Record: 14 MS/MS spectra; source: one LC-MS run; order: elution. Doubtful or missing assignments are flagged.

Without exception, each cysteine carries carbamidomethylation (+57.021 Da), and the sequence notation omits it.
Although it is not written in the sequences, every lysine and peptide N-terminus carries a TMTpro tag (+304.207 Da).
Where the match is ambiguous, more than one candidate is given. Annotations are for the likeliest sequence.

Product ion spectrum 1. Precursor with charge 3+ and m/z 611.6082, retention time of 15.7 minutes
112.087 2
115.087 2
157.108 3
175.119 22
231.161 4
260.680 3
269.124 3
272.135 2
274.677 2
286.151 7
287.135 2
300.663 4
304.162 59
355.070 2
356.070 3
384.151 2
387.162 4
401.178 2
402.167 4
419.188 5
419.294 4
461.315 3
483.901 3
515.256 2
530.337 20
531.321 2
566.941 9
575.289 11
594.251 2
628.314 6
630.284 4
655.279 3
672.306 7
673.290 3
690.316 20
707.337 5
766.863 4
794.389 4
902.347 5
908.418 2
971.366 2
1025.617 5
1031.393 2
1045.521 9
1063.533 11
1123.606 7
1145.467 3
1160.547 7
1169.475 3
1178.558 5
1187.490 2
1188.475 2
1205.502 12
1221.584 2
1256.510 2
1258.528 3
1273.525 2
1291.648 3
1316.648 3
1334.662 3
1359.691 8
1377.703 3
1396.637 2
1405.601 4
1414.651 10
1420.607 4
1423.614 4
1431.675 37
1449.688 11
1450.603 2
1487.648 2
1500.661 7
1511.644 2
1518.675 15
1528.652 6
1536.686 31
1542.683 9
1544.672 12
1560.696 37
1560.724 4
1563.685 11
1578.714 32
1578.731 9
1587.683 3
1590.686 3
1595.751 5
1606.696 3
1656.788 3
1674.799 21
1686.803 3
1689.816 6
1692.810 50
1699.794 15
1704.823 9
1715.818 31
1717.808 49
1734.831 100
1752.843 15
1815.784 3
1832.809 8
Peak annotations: y1 at 175.119, y2 at 304.162, y3 at 419.188, y4 at 575.289, y5 at 690.316, y10 at 1205.502, b1 at 461.315, b1++ at 231.161, b2 at 628.314, b8 at 1258.528, y1-H2O at 157.108, y2-H2O at 286.151, y2-NH3 at 287.135, y3-H2O at 401.178, y5-H2O at 672.306, y5-NH3 at 673.290, y10-H2O at 1187.490, y10-NH3 at 1188.475, y10-H2O++ at 594.251, b2-H3PO4 at 530.337, b4-H2O at 794.389, b7-H3PO4 at 1045.521, b8-H3PO4 at 1160.547, b9-H3PO4 at 1316.648, b10-H3PO4 at 1431.675, b10-H2O at 1511.644, b11-H3PO4 at 1560.724, parent at 1832.809, int. DDR at 387.162, immonium R-NH3 at 112.087
Putative peptide: RS(+79.97)PSSEDDRDER
Reliability: secure
Mods: phosphorylation on S2; Calculated monoisotopic mass: 1831.8022 Da; Mass error: +0.3 ppm; Intensity explained: 30%; Protein's organism: Mus musculus

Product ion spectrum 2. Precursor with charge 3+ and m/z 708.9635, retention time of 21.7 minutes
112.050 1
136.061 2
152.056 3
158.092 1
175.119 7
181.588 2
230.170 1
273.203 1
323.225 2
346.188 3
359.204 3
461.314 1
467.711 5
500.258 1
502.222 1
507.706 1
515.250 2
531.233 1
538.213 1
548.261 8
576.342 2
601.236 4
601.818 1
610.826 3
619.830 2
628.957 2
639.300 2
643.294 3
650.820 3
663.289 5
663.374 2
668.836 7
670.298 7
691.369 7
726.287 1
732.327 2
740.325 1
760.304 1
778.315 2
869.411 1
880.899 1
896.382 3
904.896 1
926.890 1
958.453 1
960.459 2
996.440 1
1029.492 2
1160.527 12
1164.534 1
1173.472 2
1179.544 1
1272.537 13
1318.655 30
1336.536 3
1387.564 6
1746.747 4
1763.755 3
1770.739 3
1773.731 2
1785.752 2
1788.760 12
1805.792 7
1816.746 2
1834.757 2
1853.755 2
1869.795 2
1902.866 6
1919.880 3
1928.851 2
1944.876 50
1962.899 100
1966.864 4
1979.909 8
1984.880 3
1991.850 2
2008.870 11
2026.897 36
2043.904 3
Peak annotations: y1 at 175.119, y4 at 548.261, y5 at 663.289, y6 at 778.315, y7++ at 467.711, b1 at 461.314, b2 at 576.342, b3 at 691.369, b3++ at 346.188, y1-NH3 at 158.092, y4-NH3 at 531.233, y6-H2O at 760.304, y11-H3PO4 at 1336.536, y12-H3PO4++ at 726.287, b10-H3PO4++ at 740.325, b13-H3PO4++ at 926.890, a3 at 663.374
Putative peptide: RDDAS(+79.97)M(+15.99)DRDDNQMR
Reliability: probable
Mods: phosphorylation on S5 and oxidation on M6; Calculated monoisotopic mass: 2123.8686 Da; Mass error: +0.0 ppm; Intensity explained: 12%; Protein's organism: Mus musculus

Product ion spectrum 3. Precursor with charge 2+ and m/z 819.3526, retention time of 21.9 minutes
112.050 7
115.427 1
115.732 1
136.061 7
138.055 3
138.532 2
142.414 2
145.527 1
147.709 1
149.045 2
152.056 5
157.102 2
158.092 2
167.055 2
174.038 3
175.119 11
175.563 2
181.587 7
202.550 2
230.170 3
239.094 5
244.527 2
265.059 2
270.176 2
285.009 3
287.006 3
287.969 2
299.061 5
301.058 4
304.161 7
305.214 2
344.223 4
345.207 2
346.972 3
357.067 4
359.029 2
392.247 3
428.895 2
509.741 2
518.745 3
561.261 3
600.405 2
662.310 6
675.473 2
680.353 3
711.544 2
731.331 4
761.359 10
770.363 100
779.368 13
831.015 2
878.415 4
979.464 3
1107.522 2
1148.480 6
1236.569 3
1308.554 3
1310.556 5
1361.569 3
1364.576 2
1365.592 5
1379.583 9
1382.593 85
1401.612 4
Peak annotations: y1 at 175.119, y2 at 304.161, y5 at 561.261, y6 at 662.310, b1 at 392.247, b5 at 680.353, y1-NH3 at 158.092, y7-H3PO4 at 731.331, y12-H3PO4 at 1148.480, b7-H3PO4 at 878.415, b8-H3PO4 at 979.464, b10-H3PO4 at 1107.522, b11-H3PO4 at 1236.569, parent-H3PO4++ at 770.363, intact tag at 305.214
Putative peptide: SGSGSES(+79.97)TGAEER
Reliability: secure
Mods: phosphorylation on S7; Calculated monoisotopic mass: 1636.6902 Da; Mass error: +0.3 ppm; Intensity explained: 39%; Protein's organism: Mus musculus

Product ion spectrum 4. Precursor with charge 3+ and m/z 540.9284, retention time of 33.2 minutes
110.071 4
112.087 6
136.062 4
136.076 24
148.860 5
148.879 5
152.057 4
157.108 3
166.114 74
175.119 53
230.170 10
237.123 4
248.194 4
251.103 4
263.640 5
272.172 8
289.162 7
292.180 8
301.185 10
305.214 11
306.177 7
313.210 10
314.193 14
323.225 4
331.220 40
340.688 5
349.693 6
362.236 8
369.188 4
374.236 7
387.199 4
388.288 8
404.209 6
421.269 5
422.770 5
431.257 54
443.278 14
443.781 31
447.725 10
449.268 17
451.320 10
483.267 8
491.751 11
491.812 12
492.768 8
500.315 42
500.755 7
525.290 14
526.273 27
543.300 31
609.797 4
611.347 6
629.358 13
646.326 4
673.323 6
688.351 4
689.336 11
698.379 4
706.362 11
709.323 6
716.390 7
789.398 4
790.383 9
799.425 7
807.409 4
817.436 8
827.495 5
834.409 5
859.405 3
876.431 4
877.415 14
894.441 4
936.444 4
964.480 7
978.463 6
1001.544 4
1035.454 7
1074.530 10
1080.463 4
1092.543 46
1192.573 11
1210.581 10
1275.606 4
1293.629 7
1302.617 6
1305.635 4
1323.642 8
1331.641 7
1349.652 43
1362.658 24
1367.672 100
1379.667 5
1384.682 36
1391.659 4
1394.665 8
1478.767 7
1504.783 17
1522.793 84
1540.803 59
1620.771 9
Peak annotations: y1 at 175.119, y2 at 331.220, y2++ at 166.114, y4 at 543.300, y5 at 706.362, y6 at 807.409, y6++ at 404.209, y7 at 894.441, y7++ at 447.725, y9 at 1092.543, b1 at 362.236, y1-H2O at 157.108, y2-H2O at 313.210, y2-NH3 at 314.193, y4-H2O at 525.290, y4-NH3 at 526.273, y4-NH3++ at 263.640, y5-H2O at 688.351, y5-NH3 at 689.336, y6-H2O at 789.398, y6-NH3 at 790.383, y7-H2O at 876.431, y7-NH3 at 877.415, y8-NH3 at 978.463, y9-H2O at 1074.530, b2-H3PO4 at 431.257, b4-H3PO4 at 629.358, b4-H2O at 709.323, b5-H3PO4 at 716.390, b6-H3PO4 at 817.436, b9-H3PO4 at 1192.573, parent at 1620.771, int. PDR at 369.188, immonium R-NH3 at 112.087, immonium Y at 136.076, intact tag at 305.214
Putative peptide: GS(+79.97)PTSTYPDRR
Reliability: secure
Mods: phosphorylation on S2; Calculated monoisotopic mass: 1619.7629 Da; Mass error: +0.3 ppm; Intensity explained: 42%; Protein's organism: Mus musculus

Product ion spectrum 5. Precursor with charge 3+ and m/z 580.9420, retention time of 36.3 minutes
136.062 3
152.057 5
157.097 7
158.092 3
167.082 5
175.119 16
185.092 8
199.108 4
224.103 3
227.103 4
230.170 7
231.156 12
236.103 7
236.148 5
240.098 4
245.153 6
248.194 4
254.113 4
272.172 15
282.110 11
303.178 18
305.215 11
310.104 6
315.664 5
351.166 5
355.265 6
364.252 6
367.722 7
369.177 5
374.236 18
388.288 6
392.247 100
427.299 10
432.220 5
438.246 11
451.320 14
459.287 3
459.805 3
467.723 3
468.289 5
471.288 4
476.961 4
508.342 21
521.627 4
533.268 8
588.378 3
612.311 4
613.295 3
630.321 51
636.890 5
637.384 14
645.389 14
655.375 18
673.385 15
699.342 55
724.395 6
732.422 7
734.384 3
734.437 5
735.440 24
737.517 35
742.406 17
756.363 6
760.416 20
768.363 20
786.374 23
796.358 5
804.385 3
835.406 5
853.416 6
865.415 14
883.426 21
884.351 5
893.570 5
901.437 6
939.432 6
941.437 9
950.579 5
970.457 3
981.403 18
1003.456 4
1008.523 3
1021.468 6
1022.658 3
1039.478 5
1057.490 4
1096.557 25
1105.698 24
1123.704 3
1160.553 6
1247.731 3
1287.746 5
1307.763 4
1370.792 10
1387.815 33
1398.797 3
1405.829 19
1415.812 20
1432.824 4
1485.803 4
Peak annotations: y1 at 175.119, y2 at 303.178, y3 at 432.220, y4 at 533.268, y5 at 630.321, y5++ at 315.664, y7 at 884.351, y8 at 981.403, b1 at 392.247, b4 at 673.385, b5 at 760.416, y1-NH3 at 158.092, y5-H2O at 612.311, y5-NH3 at 613.295, y6-H3PO4 at 699.342, y7-H3PO4 at 786.374, y8-H3PO4 at 883.426, y9-H3PO4 at 970.457, y10-H3PO4 at 1057.490, b2-H2O at 471.288, b4-H2O at 655.375, b5-H2O at 742.406, a1 at 364.252, a4 at 645.389, a5 at 732.422, int. PPSS at 369.177, intact tag at 305.215
Putative peptide: SPPSSPSS(+79.97)PTEQR
Reliability: probable
Mods: phosphorylation on S8; Calculated monoisotopic mass: 1739.8052 Da; Mass error: -0.6 ppm; Intensity explained: 43%; Protein's organism: Mus musculus

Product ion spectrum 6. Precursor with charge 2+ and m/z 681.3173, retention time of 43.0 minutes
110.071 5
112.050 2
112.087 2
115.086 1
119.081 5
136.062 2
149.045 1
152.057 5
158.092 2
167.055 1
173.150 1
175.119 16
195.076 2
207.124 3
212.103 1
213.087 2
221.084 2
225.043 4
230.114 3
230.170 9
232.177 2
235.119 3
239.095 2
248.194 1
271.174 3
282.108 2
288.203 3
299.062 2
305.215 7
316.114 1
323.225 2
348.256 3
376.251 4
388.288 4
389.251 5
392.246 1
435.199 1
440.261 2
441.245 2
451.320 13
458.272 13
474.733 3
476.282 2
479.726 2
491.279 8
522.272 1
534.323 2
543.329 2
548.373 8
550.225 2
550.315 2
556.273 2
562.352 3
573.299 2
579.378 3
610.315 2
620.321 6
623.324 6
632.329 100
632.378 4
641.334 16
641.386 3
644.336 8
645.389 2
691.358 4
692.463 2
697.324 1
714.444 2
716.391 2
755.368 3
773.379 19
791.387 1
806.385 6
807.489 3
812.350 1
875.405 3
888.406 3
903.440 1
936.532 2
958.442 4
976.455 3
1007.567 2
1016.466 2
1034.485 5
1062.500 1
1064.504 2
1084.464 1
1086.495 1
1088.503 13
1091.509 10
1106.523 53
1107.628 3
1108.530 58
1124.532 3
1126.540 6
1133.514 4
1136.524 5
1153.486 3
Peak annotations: y1 at 175.119, y2 at 288.203, y3 at 389.251, b1 at 376.251, b2 at 491.279, b3 at 620.321, b4 at 691.358, b5 at 806.385, y1-NH3 at 158.092, y2-NH3 at 271.174, y4-H3PO4 at 458.272, y5-H3PO4 at 573.299, y6-H3PO4 at 644.336, y7-H3PO4 at 773.379, y8-H3PO4 at 888.406, b6-H3PO4 at 875.405, b7-H3PO4 at 976.455, a1 at 348.256, parent-H3PO4++ at 632.329, int. DEA at 316.114, immonium R-NH3 at 112.087, intact tag at 305.215
Putative peptide: ADEADS(+79.97)TLR
Reliability: secure
Mods: phosphorylation on S6; Calculated monoisotopic mass: 1360.6196 Da; Mass error: +0.3 ppm; Intensity explained: 39%; Protein's organism: Mus musculus

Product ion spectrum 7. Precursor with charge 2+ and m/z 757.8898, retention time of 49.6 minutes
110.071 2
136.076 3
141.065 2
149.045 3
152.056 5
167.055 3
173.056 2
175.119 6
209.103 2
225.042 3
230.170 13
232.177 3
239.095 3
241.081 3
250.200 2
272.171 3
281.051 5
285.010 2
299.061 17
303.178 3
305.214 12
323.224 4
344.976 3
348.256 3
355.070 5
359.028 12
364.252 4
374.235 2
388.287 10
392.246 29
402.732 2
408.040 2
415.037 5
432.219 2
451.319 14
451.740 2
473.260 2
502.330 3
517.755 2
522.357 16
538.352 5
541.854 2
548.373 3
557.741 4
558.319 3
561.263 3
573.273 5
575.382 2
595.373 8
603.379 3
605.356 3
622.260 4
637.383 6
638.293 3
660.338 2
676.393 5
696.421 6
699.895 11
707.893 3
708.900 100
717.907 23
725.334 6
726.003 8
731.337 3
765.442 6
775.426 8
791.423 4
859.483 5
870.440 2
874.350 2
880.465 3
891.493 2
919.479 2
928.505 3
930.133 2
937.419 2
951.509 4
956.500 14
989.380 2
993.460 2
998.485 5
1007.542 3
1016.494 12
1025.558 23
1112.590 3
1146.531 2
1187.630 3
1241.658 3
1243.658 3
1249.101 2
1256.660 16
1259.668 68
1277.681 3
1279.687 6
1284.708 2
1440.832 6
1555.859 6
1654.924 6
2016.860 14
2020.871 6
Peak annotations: y1 at 451.319, y2 at 538.352, y3 at 595.373, y4 at 696.421, y5 at 859.483, b1 at 392.246, y6-H3PO4 at 928.505, y7-H3PO4 at 1025.558, b3-H3PO4 at 558.319, a1 at 364.252, parent-H3PO4++ at 708.900, immonium Y at 136.076, intact tag at 305.214
Putative peptide: SPS(+79.97)YTGSK
Reliability: secure
Mods: phosphorylation on S3; Calculated monoisotopic mass: 1513.7675 Da; Mass error: -1.6 ppm; Intensity explained: 31%; Protein's organism: Mus musculus

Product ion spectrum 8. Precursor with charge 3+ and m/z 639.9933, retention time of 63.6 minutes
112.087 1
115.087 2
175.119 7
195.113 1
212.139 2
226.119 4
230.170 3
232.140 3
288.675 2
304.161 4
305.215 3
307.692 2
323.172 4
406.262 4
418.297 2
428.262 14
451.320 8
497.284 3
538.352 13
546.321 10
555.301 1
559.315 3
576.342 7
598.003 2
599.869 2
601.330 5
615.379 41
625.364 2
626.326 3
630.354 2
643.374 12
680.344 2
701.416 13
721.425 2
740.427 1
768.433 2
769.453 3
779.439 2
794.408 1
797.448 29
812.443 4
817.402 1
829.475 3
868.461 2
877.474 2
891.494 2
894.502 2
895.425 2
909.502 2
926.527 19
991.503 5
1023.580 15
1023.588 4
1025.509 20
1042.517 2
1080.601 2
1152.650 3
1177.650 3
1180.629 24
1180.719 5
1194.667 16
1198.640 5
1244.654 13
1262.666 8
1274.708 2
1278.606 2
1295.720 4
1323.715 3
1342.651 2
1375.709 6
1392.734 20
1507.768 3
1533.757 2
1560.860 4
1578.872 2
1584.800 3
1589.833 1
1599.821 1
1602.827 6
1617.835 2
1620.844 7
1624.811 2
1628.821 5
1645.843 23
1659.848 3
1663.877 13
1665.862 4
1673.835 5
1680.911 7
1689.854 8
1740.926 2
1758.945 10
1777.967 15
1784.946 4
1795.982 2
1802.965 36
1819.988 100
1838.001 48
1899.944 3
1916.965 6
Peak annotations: y1 at 175.119, y2 at 232.140, y4 at 428.262, b2 at 576.342, b2++ at 288.675, b5 at 891.494, b7 at 1194.667, b8 at 1323.715, y5-H3PO4 at 497.284, y6-H3PO4 at 626.326, y11-H3PO4 at 1244.654, y12-H3PO4++ at 680.344, b2-NH3 at 559.315, b3-NH3 at 630.354, b7-NH3 at 1177.650, b9-H3PO4 at 1392.734, a8 at 1295.720, immonium R-NH3 at 112.087, intact tag at 305.215
Putative peptide: RDAPFFRES(+79.97)PVGR
Reliability: probable
Mods: phosphorylation on S9; Calculated monoisotopic mass: 1916.9583 Da; Mass error: -0.1 ppm; Intensity explained: 15%; Protein's organism: Mus musculus

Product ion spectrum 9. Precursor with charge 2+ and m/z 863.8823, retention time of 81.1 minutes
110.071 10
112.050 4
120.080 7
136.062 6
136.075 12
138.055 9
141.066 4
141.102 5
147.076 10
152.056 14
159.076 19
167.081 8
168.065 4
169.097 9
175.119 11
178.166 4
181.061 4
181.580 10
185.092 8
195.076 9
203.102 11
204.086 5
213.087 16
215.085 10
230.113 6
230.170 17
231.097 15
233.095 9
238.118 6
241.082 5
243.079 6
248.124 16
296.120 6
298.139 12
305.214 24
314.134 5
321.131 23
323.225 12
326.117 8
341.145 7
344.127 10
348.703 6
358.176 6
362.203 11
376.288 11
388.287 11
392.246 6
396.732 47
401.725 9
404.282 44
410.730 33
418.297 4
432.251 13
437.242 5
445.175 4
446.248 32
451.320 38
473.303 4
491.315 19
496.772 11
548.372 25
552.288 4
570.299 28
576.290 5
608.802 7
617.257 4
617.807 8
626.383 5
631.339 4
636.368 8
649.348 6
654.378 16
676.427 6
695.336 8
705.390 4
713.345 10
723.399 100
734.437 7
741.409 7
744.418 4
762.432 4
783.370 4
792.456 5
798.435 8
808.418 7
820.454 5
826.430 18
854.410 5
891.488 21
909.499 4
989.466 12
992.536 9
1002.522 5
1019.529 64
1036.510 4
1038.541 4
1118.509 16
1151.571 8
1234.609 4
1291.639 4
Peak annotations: y2 at 147.076, y3 at 248.124, b1 at 404.282, b2 at 491.315, b3 at 654.378, b6 at 989.466, b7 at 1118.509, y3-H2O at 230.113, b2-H2O at 473.303, b3-H2O at 636.368, b4-H3PO4 at 723.399, b5-H3PO4 at 820.454, b6-H3PO4 at 891.488, b8-H3PO4 at 1151.571, a1 at 376.288, a3 at 626.383, int. PAE at 298.139, immonium Y at 136.075, intact tag at 305.214
Putative peptide: VSYS(+79.97)PAEMTETGA
Reliability: secure
Mods: phosphorylation on S4; Calculated monoisotopic mass: 1725.7493 Da; Mass error: +0.4 ppm; Intensity explained: 30%

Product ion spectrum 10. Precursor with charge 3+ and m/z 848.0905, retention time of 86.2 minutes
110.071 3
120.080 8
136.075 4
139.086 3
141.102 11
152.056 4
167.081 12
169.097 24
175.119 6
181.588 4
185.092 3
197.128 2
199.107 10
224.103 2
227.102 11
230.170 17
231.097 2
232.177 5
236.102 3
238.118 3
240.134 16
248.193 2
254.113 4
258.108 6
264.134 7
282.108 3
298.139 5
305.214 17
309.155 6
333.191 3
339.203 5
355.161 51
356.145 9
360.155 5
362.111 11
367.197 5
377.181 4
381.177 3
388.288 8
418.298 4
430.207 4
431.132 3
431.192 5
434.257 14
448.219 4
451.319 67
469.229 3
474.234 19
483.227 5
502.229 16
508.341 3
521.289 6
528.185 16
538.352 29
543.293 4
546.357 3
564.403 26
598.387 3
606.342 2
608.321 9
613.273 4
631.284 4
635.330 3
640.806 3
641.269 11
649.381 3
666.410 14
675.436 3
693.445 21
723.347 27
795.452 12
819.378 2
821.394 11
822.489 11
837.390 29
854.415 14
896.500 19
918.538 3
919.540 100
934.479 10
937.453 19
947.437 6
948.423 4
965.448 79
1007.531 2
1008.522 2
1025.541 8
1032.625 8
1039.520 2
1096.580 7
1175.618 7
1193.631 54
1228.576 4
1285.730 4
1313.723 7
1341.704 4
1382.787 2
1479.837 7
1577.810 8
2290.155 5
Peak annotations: y1 at 451.319, y2 at 564.403, y3 at 693.445, y4 at 822.489, y5 at 919.540, y6 at 1032.625, y11 at 1577.810, b1 at 434.257, b2 at 521.289, b3 at 608.321, b4 at 723.347, b5 at 837.390, b6 at 965.448, y3-H2O at 675.436, y9-H3PO4 at 1285.730, y10-H3PO4 at 1382.787, y11-H3PO4 at 1479.837, b5-H2O at 819.378, b6-H2O at 947.437, b6-NH3 at 948.423, b9-H3PO4 at 1228.576, a6 at 937.453, int. PEE at 356.145, int. PPS(+79.97) at 362.111, int. LPEE at 469.229, intact tag at 305.214
Putative peptide: ESSDNQPPS(+79.97)PSLPEELK
Reliability: favoured
Also possible: ESSDNQPPSPS(+79.97)LPEELK [outside chance]
Protein's organism: Mus musculus

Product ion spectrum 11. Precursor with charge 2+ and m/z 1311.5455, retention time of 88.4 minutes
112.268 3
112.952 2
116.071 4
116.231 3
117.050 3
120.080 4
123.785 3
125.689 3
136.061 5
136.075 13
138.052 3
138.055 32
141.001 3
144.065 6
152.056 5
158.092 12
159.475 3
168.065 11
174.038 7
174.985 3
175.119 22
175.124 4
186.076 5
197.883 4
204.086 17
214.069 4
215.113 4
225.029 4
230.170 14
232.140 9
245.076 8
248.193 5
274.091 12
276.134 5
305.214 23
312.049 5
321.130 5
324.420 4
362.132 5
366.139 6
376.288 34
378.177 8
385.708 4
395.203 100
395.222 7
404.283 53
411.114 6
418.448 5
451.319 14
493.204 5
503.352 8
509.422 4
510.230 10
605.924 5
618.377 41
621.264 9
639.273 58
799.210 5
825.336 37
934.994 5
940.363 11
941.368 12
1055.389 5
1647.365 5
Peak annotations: y1 at 175.119, y2 at 232.140, y3 at 395.203, y4 at 510.230, y5 at 639.273, y7 at 825.336, y8 at 940.363, y9 at 1055.389, b1 at 404.283, b2 at 503.352, b3 at 618.377, y1-NH3 at 158.092, y2-NH3 at 215.113, y3-NH3 at 378.177, y4-NH3 at 493.204, y5-H2O at 621.264, a1 at 376.288, int. DE at 245.076, int. QF at 276.134, immonium F at 120.080, immonium Y at 136.075, intact tag at 305.214, y8 13C at 941.368
Putative peptide: VVDYS(+79.97)QFQESDDADEDYGR
Reliability: uncertain
Also possible: VVDYSQFQES(+79.97)DDADEDYGR [uncertain]; VVDY(+79.97)SQFQESDDADEDYGR [outside chance]
Protein's organism: Mus musculus

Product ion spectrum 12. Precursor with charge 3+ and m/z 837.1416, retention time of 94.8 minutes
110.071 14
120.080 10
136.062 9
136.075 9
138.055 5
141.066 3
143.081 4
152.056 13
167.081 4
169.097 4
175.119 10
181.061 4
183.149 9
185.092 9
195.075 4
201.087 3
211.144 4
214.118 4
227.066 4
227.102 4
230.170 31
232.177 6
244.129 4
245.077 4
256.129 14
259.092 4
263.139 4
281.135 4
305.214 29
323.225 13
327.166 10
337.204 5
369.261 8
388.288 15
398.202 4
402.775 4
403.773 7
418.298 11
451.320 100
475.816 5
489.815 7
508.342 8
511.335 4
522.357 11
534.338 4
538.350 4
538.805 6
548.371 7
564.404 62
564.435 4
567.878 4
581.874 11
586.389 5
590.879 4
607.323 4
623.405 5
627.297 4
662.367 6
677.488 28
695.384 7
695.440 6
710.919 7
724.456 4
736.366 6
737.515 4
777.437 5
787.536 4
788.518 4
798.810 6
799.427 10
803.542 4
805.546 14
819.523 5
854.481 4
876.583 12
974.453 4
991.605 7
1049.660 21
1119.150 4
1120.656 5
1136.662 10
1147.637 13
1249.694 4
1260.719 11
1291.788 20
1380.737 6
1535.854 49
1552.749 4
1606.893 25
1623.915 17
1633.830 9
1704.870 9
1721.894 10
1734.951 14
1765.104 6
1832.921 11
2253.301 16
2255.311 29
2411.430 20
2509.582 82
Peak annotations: y1 at 451.320, y2 at 564.404, y3 at 677.488, y4 at 805.546, y5 at 876.583, y6 at 991.605, y7 at 1120.656, y8 at 1249.694, b1 at 737.515, b1++ at 369.261, b4++ at 538.805, b5 at 1147.637, b6 at 1260.719, b7++ at 695.384, b9 at 1633.830, b10 at 1704.870, b11 at 1832.921, y4-H2O at 787.536, y4-NH3 at 788.518, b2-H3PO4++ at 403.773, b4-H3PO4++ at 489.815, b5-H3PO4 at 1049.660, b6-H3PO4++ at 581.874, b7-H3PO4 at 1291.788, b8-H3PO4++ at 710.919, b9-H3PO4 at 1535.854, b10-H3PO4 at 1606.893, b11-H3PO4 at 1734.951, int. AA at 143.081, int. ED-H2O at 227.066, int. TAA at 244.129, int. ED at 245.077, int. EE at 259.092, intact tag at 305.214
Putative peptide: KS(+79.97)TAALEEDAQILK
Reliability: probable
Also possible: KST(+79.97)AALEEDAQILK [outside chance]
Mods: phosphorylation on S2; Calculated monoisotopic mass: 2508.4022 Da; Mass error: +0.3 ppm; Intensity explained: 47%

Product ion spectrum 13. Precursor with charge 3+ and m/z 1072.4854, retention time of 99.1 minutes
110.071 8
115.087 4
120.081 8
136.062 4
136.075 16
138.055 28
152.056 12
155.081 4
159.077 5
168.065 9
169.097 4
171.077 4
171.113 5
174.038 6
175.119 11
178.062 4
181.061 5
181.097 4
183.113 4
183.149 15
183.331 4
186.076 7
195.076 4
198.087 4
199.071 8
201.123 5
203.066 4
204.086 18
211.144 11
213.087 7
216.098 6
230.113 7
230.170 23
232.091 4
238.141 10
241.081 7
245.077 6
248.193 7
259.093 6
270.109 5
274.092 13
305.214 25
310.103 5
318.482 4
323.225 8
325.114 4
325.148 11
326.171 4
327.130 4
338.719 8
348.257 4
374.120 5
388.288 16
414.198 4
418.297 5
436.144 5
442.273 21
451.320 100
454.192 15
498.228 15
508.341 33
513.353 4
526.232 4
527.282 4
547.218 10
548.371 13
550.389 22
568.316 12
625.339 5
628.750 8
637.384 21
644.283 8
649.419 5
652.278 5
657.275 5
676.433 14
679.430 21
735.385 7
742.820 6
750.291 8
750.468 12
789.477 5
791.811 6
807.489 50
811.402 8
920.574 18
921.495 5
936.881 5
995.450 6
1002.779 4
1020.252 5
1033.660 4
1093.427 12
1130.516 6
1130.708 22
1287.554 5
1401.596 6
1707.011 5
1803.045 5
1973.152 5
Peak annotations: y1 at 451.320, y2 at 508.341, y3 at 637.384, y4 at 750.468, y5 at 807.489, y6 at 920.574, y7 at 1033.660, y8 at 1130.708, b1 at 442.273, y5-H2O at 789.477, b3-H3PO4 at 568.316, b4-H3PO4 at 625.339, b6-H3PO4 at 811.402, b8-H3PO4 at 1093.427, b8-H3PO4++ at 547.218, b9-H3PO4++ at 628.750, b11-H3PO4++ at 750.291, int. GDP at 270.109, int. DPL at 326.171, immonium H at 110.071, immonium Y at 136.075, intact tag at 305.214
Putative peptide: HGS(+79.97)GADS(+79.97)DYENTQSGDPLLGLEGK
Reliability: probable
Mods: phosphorylation on S3 and phosphorylation on S7; Calculated monoisotopic mass: 3214.4354 Da; Mass error: -0.3 ppm; Intensity explained: 41%; Protein's organism: Mus musculus

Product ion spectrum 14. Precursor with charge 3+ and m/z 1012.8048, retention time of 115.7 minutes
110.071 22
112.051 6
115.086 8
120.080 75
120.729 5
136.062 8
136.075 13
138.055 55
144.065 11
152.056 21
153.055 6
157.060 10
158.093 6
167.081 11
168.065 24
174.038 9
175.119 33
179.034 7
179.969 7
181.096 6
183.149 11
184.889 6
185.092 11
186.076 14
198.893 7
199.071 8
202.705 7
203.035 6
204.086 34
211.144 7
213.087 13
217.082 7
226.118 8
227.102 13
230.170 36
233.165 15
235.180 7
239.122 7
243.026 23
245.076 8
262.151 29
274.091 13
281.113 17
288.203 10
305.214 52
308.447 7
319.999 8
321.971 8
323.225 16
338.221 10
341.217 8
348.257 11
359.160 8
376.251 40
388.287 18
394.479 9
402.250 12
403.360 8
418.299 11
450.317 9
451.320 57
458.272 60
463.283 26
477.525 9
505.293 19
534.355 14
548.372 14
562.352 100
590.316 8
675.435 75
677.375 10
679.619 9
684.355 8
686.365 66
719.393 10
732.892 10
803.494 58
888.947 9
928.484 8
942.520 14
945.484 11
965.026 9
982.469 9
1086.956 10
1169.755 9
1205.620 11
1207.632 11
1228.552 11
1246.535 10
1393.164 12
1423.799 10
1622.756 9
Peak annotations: y1 at 175.119, y2 at 262.151, y4 at 458.272, y6 at 686.365, b1 at 376.251, b2 at 463.283, b3 at 562.352, b4 at 675.435, b5 at 803.494, y1-NH3 at 158.093, b9-H3PO4 at 1205.620, a1 at 348.257, a3 at 534.355, int. VLQ at 341.217, immonium F at 120.080, intact tag at 305.214
Putative peptide: ASVLQMDS(+79.97)SIFLDDDSNQPMPVSR
Reliability: uncertain
Also possible: ASVLQMDSS(+79.97)IFLDDDSNQPMPVSR [outside chance]; ASVLQMDSSIFLDDDS(+79.97)NQPMPVSR [outside chance]

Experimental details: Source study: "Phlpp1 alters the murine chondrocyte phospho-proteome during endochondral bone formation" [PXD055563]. This sample is of Mus musculus origin. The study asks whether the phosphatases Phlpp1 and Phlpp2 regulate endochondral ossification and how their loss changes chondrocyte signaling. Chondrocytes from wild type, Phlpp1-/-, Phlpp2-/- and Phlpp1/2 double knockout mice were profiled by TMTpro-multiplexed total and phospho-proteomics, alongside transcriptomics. Experimental condition: material: chondrocytes; extract: phosphopeptide enriched (Fe-NTA); fraction: 10. Digested with trypsin. Mass spectrometer used: Orbitrap Fusion Lumos.